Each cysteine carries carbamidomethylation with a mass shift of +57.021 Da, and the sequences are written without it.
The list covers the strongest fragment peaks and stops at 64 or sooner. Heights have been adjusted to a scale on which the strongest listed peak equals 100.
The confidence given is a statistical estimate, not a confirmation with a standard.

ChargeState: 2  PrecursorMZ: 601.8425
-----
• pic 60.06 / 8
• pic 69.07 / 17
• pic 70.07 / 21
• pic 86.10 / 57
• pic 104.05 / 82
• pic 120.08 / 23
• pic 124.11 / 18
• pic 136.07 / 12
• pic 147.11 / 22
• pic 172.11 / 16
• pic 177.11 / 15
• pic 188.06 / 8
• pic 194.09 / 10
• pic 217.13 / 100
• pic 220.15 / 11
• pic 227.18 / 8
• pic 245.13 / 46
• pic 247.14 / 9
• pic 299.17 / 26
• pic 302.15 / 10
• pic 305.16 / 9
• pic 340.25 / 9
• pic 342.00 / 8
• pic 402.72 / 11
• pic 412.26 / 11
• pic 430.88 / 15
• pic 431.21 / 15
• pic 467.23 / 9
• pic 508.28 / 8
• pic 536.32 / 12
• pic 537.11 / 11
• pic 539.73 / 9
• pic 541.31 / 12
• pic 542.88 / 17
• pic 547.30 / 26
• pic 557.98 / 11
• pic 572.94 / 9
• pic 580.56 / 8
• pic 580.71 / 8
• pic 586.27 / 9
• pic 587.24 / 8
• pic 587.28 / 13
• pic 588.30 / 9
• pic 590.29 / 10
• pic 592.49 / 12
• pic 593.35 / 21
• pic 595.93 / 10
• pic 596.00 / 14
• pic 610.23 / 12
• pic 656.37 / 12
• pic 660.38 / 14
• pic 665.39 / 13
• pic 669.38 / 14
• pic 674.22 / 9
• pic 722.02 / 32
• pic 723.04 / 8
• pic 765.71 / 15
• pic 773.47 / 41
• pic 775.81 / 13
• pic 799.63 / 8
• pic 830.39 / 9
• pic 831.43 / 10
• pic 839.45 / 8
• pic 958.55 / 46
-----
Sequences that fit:
1. MLGQLLGTLEK [99%]
Calculated monoisotopic mass: 1201.6740 Da
Precursor error: -3.0 ppm
Share of listed intensity explained: 43%
Cleavages seen: 6 of 10
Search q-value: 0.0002
Measured neutral mass: 1201.670 Da
Explained peaks: 217.13: a2, 104.05: imm M, 86.10: imm L/I, 958.55: y9, 245.13: b2, 773.47: y7, 547.30: y5, 299.17: int(LGQ), 660.38: y6, 536.32: y10^2+, 656.37: b6, 302.15: b3

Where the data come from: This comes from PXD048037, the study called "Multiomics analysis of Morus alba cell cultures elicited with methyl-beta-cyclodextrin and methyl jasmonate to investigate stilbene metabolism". The material is from Morus alba. The sample: material: suspension culture cells; extract: total protein, phenol extraction, tryptic digest; time: 24 h. Proteolytic enzyme: trypsin. Fragmentation by CID; spectra measured on 6550 iFunnel Q-TOF LC/MS.